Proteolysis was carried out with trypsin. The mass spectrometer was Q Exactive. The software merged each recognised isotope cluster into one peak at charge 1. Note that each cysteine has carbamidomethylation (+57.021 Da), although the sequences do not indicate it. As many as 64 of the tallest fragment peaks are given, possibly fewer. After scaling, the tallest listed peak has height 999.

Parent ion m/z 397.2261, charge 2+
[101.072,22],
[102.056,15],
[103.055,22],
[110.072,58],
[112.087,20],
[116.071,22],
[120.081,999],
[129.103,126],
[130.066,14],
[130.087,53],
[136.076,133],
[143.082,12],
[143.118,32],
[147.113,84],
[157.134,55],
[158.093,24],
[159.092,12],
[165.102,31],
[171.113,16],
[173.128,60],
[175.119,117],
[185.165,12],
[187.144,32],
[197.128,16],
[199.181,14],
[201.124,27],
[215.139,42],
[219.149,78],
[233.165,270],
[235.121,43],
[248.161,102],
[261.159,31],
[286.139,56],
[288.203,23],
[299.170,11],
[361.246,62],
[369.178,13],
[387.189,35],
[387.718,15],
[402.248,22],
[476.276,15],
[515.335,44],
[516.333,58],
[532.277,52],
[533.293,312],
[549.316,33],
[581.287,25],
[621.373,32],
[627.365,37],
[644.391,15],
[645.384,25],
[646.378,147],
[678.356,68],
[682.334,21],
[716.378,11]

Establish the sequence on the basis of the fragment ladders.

Charge 2+ and m/z 397.2261 put the neutral mass of the precursor at 792.438 Da.

Start at 19.018 (water plus a proton) and follow the y series from the C-terminus:
y1 147.113: +128.095 = K
y2 248.161: +101.048 = T
y3 361.246: +113.085 = L/I
y4 476.276: +115.030 = D
y5 533.293: +57.017 = G
y6 646.378: +113.085 = L/I
Mass difference, last y ion to MH+: 147.07 = F

Matched peptide: FLGDLTK. Calculated mass: 792.438 Da. The steps do not tell L from I, so the letters chosen there are not shown by the ladders.

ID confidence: firm
What each peak is: y1 at 147.113, y2 at 248.161, y3 at 361.246, y4 at 476.276, y5 at 533.293, y6 at 646.378, b2 at 261.159, y1-H2O at 129.103, y1-NH3 at 130.087, a2 at 233.165, internal LG-CO at 143.118, internal LG at 171.113, internal LT-CO at 187.144, internal LT-H2O at 197.128, internal LT at 215.139, internal LGD at 286.139, internal GDLT at 387.189, immonium F at 120.081